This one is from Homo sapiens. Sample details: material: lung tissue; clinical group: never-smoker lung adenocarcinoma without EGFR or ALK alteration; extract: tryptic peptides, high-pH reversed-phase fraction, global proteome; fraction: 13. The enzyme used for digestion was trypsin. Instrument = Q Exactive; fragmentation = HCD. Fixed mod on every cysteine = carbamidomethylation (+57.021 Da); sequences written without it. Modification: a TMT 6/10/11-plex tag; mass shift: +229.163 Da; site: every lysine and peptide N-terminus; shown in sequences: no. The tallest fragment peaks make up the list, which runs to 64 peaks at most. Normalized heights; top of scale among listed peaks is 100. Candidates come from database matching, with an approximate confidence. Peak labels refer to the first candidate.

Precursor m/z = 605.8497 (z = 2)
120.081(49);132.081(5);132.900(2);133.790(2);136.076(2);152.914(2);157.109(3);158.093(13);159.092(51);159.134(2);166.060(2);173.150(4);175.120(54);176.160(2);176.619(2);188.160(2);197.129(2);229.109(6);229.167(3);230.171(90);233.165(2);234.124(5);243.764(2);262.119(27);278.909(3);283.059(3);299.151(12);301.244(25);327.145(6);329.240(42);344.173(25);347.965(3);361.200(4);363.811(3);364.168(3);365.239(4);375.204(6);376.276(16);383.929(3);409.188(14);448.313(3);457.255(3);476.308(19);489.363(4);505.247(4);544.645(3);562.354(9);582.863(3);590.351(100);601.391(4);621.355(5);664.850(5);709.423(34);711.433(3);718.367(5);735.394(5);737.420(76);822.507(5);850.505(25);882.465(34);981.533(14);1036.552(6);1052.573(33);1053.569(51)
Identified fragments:
mz,ion
590.35,b(3)
230.17,intact tag
737.42,b(4)
175.12,y(1)
159.09,Imm-W
120.08,Imm-F
329.24,b(1)
882.47,y(6)
709.42,a(4)
262.12,int. FN
344.17,y(2)-17
301.24,a(1)
850.51,b(5)
476.31,b(2)
409.19,int. FNF
158.09,y(1)-17
562.35,a(3)
375.20,int. NFL
621.36,y(4)
735.39,y(5)
718.37,y(5)-17
234.12,int. FN-28
822.51,a(5)
361.20,y(2)
448.31,a(2)
457.26,y(3)-17
157.11,y(1)-18
Proposed peptides:
#1 VFNFLWR (99%)
Formula: C58[13C]4H88N13[15N]O11
Bonds covered: 6 of 6
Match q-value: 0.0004
Protein match: Gamma-tubulin complex component 3 (TUBGCP3, Q96CW5)
Taxon: Homo sapiens
Measured neutral mass: 1209.685 Da
Order not shown by the fragments: none